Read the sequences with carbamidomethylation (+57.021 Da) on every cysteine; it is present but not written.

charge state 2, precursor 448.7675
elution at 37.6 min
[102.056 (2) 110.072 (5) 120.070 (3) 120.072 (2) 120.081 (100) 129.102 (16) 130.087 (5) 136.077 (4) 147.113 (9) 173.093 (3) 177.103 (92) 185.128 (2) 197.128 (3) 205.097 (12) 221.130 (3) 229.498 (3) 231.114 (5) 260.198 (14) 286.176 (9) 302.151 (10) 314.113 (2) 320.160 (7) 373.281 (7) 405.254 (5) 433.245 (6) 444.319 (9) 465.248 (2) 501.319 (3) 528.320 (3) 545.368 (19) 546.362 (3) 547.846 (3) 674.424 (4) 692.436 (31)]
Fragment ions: imm(F) at 120.081, y1-H2O at 129.102, y1-NH3 at 130.087, y1 at 147.113, int. TA at 173.093, a2 at 177.103, int. AL at 185.128, b2 at 205.097, y2 at 260.198, int. TAL at 286.176, int. FTA-H2O at 302.151, int. FTA at 320.160, y3 at 373.281, int. FTAL at 433.245, y4 at 444.319, y5 at 545.368, y6-H2O at 674.424, y6 at 692.436
Interpretation: GFFTALLK (confidence 99%)
Explained intensity: 88%; Backbone bonds with an ion: 6 of 7

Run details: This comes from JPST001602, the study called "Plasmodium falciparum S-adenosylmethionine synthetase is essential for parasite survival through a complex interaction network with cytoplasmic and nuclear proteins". Sample conditions: organism: Plasmodium falciparum; strain: NF54; extract: streptavidin pull-down of biotinylated proteins; method: nanoLC-MS/MS Orbitrap Exploris 480 DDA positive mode. Peptides were produced with trypsin as the protease. The peptide ions were fragmented by HCD.